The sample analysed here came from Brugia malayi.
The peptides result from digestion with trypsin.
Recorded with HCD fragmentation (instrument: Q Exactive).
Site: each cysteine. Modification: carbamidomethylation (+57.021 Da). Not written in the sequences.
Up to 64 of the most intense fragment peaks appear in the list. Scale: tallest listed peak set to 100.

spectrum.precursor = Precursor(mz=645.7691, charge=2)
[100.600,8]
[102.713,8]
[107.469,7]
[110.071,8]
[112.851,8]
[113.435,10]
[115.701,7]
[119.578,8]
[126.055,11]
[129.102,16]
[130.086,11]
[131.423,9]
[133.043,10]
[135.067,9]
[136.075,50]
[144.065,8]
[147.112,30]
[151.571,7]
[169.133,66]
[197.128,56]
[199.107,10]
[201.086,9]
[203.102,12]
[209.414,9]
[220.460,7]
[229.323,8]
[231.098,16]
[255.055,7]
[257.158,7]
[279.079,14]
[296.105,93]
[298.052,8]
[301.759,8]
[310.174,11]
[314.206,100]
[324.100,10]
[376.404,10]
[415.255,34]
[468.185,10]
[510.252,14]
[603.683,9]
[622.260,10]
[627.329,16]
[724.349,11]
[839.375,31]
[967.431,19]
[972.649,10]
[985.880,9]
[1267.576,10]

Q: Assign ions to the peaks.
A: a2 = 296.11, imm(Y) = 136.08, y7 = 839.38, y1 = 147.11, y8 = 967.43, y1-18 = 129.10, y4 = 510.25, y6 = 724.35, y1-17 = 130.09, y2 = 310.17, a1 = 133.04, b2 = 324.10

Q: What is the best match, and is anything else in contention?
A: CYQDDVAEYK (confidence 0.99)

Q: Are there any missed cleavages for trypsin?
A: Missed sites: 0.